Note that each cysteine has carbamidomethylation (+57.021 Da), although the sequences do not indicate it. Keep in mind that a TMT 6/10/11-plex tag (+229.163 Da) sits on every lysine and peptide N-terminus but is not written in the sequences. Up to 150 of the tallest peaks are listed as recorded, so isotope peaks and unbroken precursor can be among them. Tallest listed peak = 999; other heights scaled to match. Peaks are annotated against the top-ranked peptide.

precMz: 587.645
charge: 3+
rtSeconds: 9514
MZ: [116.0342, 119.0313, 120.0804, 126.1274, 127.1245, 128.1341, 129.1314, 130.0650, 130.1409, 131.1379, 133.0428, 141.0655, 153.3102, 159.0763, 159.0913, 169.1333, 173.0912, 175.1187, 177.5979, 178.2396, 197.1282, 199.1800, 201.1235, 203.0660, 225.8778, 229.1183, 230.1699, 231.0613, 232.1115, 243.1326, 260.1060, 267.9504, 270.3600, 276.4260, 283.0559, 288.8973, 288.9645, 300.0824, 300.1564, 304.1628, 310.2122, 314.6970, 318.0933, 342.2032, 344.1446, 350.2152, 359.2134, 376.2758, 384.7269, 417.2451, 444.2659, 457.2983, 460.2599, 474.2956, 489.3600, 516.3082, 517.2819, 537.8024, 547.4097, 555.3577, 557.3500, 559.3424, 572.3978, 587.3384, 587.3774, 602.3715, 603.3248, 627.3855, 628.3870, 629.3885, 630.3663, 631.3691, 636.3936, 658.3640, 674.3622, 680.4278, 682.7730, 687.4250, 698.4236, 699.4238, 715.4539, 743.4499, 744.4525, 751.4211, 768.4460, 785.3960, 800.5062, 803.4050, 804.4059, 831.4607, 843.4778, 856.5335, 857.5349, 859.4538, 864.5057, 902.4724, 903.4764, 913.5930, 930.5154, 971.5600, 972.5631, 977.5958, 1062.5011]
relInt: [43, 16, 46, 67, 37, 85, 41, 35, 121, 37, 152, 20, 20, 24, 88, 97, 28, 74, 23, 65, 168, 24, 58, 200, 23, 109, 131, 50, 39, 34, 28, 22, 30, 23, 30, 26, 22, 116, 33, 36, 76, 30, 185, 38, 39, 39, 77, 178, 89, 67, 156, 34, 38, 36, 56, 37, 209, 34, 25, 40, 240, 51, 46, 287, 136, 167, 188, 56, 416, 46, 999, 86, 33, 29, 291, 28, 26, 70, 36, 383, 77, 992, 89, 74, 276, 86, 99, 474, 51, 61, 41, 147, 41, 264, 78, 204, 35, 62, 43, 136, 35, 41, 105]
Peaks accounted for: 175.1187 [y1 +R]; 304.1628 [y2 +E]; 417.2451 [y3 +L]; 603.3248 [y4 +W]; 674.3622 [y5 +A]; 803.4050 [y6 +E]; 902.4724 [y7 +V]; 1062.5011 [y8 +C]; 444.2659 [b2 +VD]; 557.3500 [b3 +L]; 628.3870 [b4 +A]; 699.4238 [b5 +A]; 859.4538 [b6 +C]; 785.3960 [y6-H2O]; 831.4607 [a6]; 300.1564 [internal DLA]; 133.0428 [C(cam) immonium]; 159.0913 [W immonium]; 230.1699 [whole tag]; 126.1274 [tag reporter]; 127.1245 [tag reporter]; 128.1341 [tag reporter]; 129.1314 [tag reporter]; 130.1409 [tag reporter]; 131.1379 [tag reporter]; 629.3885 [b4 isotope]; 804.4059 [y6 isotope]; 903.4764 [y7 isotope]
Plausible peptides:
  VDLAACVEAWLER | confident, 99%
Modified residues: only the fixed ones
Molecular formula: C75[13C]4H126N19[15N]O23S
Bond coverage: 11 of 12
Source protein: Nicotinate phosphoribosyltransferase (NAPRT, A0ABI7VUL0)
Protein's organism: Felis catus
Neutral mass: 1759.913 Da
Stretches of unproven order: V1-D2

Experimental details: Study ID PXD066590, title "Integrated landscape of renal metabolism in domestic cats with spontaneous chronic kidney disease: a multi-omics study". Biological source: Felis catus. Experimental condition: material: kidney medulla. enzyme=trypsin. Measured on Orbitrap Fusion Lumos.